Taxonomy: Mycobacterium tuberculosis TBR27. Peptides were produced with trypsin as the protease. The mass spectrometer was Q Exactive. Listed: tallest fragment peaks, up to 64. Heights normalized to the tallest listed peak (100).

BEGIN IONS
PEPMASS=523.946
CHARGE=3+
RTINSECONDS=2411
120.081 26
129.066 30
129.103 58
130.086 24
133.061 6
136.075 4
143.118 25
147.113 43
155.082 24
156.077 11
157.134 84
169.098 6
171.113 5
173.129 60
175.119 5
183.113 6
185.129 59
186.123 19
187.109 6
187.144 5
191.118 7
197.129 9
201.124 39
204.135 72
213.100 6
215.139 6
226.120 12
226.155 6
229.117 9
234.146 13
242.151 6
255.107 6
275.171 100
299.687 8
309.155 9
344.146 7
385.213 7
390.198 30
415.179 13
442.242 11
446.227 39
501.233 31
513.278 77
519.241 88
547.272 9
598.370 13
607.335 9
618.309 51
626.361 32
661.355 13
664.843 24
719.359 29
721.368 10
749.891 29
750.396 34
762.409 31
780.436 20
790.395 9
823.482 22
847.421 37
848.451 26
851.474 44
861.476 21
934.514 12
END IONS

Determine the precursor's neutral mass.
The expression (m/z − 1.00728) × 3 evaluates to 1568.816 Da.

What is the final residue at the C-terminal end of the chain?
Lysine, written K.

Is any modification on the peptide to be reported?
The answer is no.

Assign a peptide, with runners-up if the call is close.
AGLDRIPGATVEDAGK
ID confidence: 99%

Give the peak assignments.
b2 = 129.07 | y1-18 = 129.10 | y1-17 = 130.09 | internal GL-28 = 143.12 | y1 = 147.11 | internal PG = 155.08 | internal GL = 171.11 | internal TV-28 = 173.13 | internal TV-18 = 183.11 | y2-18 = 186.12 | y2-17 = 187.11 | internal TV = 201.12 | y2 = 204.14 | internal PGA = 226.12 | internal LD = 229.12 | b3 = 242.15 | y3 = 275.17 | internal VED = 344.15 | internal LDR = 385.21 | y4 = 390.20 | internal VEDA = 415.18 | internal GLDR = 442.24 | y5-18 = 501.23 | b5 = 513.28 | y5 = 519.24 | a6 = 598.37 | y12(2+) = 607.34 | y6 = 618.31 | b6 = 626.36 | y13(2+) = 664.84 | y7 = 719.36 | y15(2+) = 749.89 | y15(2+) 13C = 750.40 | b8 = 780.44 | y8 = 790.40 | a9 = 823.48 | y9 = 847.42 | b9 = 851.47 | b10-18 = 934.51

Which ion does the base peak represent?
The identity of the m/z 275.171 peak is y3: the last 3 residues (AGK), charge 1+.

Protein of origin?
Glycerol-3-phosphate acyltransferase (plsB, P9WI61), residues 204 to 219.

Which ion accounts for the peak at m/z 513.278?
The ion observed at m/z 513.278 is b5. It represents the first 5 residues (AGLDR), charge 1+.